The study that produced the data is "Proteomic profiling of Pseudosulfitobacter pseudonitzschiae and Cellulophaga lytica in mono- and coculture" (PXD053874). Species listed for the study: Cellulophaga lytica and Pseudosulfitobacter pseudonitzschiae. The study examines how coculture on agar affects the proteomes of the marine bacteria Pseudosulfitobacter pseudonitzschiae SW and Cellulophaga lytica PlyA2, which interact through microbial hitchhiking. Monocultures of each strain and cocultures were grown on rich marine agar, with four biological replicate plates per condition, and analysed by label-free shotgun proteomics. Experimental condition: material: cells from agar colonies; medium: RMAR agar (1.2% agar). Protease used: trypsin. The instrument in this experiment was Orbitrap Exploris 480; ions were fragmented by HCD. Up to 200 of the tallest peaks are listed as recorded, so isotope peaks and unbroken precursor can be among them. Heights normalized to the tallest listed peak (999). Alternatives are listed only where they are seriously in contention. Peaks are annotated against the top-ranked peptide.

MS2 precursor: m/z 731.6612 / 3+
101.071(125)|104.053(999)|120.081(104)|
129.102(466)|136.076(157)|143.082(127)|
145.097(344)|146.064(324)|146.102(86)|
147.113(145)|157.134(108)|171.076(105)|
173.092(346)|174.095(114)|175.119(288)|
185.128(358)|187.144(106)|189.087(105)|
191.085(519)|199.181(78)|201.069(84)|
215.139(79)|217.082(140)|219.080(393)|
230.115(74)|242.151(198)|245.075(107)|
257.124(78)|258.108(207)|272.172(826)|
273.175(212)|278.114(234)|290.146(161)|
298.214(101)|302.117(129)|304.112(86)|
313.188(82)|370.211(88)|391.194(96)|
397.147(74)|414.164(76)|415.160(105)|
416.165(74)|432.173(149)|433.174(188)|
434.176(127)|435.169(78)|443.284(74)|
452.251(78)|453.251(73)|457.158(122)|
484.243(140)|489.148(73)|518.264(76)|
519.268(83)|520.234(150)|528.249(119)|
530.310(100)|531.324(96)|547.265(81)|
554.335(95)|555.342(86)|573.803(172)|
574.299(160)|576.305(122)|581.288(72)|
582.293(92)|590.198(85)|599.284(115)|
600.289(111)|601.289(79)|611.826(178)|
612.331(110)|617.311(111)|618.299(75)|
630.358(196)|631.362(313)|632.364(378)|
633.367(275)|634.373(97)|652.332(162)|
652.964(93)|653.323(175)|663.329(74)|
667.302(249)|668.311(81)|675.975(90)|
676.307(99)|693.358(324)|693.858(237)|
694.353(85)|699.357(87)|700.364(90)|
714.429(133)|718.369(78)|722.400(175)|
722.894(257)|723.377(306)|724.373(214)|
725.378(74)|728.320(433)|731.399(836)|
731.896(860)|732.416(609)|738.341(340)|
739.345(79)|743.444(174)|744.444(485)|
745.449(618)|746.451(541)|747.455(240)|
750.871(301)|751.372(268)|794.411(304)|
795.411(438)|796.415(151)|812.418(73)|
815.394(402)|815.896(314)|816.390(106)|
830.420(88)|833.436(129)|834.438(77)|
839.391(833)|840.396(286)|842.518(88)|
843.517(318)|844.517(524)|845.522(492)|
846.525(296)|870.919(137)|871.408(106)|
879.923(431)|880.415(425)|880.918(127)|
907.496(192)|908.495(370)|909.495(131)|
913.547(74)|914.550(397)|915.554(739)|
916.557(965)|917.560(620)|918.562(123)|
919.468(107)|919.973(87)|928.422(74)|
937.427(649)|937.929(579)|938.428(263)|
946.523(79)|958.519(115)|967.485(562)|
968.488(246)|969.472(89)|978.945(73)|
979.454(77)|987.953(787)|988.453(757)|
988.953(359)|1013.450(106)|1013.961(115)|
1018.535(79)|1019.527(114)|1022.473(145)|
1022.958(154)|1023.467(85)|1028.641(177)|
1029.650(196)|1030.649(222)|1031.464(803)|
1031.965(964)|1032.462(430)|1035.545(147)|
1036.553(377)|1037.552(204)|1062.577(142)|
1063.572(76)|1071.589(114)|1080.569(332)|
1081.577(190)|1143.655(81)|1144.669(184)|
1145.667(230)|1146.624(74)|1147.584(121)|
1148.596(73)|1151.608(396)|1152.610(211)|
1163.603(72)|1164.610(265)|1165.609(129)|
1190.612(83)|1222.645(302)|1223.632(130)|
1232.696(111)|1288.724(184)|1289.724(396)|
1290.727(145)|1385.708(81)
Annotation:
y1 +R 175.119
y2 +D 290.146
y4 +TE 520.234
y5 +F 667.302
y6 +A 738.341
y7 +T 839.391
y8 +K 967.485
y8(2+) 484.243
y9 +L 1080.569
y10 +A 1151.608
y10(2+) 576.305
y11 +A 1222.645
y11(2+) 611.826
y12 +Y 1385.708
y12(2+) 693.358
y13(2+) +D 750.871
y14(2+) +E 815.394
y16(2+) +DE 937.427
y17(2+) +T 987.953
y18(2+) +S 1031.464
b2 +MS 219.080
b13(2+) 728.320
y15-17(2+) 871.408
y16-18(2+) 928.422
y17-18(2+) 978.945
y18-17(2+) 1022.958
b2-18 201.069
b3-18 302.117
a2 191.085
int. AA 143.082
int. TA-28 145.097
int. AL-28 157.134
int. ST-18 171.076
int. TA 173.092
int. AL 185.128
int. ST 189.087
int. TD 217.082
int. DE 245.075
int. STD 304.112
int. DEED 489.148
immonium M 104.053
immonium F 120.081
immonium Y 136.076
int. TA-28 iso1 146.102
int. TA iso1 174.095
y11(2+) iso1 612.331
y5 iso1 668.311
y12(2+) iso1 693.858
y6 iso1 739.345
y13(2+) iso1 751.372
y14(2+) iso1 815.896
y14(2+) iso2 816.390
y7 iso1 840.396
y16(2+) iso1 937.929
y16(2+) iso2 938.428
y8 iso1 968.488
y17-18(2+) iso1 979.454
y17(2+) iso1 988.453
y17(2+) iso2 988.953
y18-17(2+) iso1 1023.467
y18(2+) iso1 1031.965
y18(2+) iso2 1032.462
y9 iso1 1081.577
y10 iso1 1152.610
Call: MSTDEEDYAALKTAFTEDR (0.99)
Elemental formula: C92H141N23O37S; Calculated monoisotopic mass: 2191.9579 Da; Intensity explained: 40%; Cleavages seen: 16 of 18; Taxon: Cellulophaga lytica; Order taken from the database: D4-E5, T16-E17